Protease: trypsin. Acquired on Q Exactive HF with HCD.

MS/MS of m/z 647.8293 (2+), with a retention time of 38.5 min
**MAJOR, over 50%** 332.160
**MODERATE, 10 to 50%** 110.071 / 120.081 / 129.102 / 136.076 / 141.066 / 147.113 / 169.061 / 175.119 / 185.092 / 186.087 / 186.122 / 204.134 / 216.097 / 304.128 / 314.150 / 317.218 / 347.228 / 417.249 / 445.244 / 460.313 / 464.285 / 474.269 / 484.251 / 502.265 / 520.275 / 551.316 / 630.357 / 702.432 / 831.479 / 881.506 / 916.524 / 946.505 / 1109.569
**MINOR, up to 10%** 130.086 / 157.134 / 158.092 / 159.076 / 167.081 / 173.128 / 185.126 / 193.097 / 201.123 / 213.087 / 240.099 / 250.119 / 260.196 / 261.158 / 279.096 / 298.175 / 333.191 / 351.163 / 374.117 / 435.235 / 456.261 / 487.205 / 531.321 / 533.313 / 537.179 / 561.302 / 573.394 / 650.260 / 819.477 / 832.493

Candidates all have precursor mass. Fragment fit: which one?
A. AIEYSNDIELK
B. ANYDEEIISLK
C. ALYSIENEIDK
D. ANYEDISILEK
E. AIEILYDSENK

B. For the b and y ions, the match counts are 3 for A, 10 for B, 2 for C, 5 for D and 3 for E.

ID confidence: near certain
Fragment ions: 129.102 [y1-H2O] | 130.086 [y1-NH3] | 136.076 [imm. Y] | 147.113 [y1] | 158.092 [a2] | 169.061 [b2-NH3] | 186.087 [b2] | 260.196 [y2] | 347.228 [y3] | 374.117 [internal DEE] | 460.313 [y4] | 487.205 [internal DEEI] | 537.179 [internal YDEE] | 573.394 [y5] | 702.432 [y6] | 831.479 [y7] | 946.505 [y8] | 1109.569 [y9]